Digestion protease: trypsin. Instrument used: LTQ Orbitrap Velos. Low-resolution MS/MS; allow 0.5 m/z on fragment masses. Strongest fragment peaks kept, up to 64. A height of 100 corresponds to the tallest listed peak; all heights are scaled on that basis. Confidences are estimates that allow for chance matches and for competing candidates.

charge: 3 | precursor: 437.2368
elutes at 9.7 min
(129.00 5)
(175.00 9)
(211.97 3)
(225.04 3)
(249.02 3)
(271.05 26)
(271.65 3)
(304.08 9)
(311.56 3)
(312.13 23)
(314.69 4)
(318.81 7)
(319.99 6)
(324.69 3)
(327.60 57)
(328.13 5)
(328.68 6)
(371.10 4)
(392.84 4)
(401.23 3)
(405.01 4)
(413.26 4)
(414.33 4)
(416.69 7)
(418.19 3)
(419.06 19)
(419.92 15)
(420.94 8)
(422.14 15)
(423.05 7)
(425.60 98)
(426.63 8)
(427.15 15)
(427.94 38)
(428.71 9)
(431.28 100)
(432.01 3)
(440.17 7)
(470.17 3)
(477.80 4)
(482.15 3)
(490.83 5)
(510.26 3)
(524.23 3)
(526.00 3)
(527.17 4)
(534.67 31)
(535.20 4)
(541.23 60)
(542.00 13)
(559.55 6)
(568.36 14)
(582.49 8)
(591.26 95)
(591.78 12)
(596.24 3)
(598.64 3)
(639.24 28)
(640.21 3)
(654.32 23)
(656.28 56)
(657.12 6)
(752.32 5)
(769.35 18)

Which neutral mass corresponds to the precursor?
1308.689 Da, from (m/z − 1.00728) × 3.

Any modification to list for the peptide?
No, none.

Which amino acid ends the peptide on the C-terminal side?
Arginine, written R.

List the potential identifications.
KLEGDLEHRGR
How sure: 85%

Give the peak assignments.
175.00 = y1, 327.60 = y5 2+, 431.28 = precursor-H2O 3+, 470.17 = y8 2+, 534.67 = y9 2+, 568.36 = b10 2+, 591.26 = y10 2+, 639.24 = b6-NH3, 640.21 = b6-NH3 13C, 654.32 = y5, 656.28 = b6, 657.12 = b6 13C

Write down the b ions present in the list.
b6 and b10.

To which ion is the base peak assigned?
m/z 431.28: precursor-H2O 3+, the whole peptide after loss of water.

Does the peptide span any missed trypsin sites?
The number of missed sites is 2: after K1 and R9.

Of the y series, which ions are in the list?
y1, y5, y8, y9 and y10.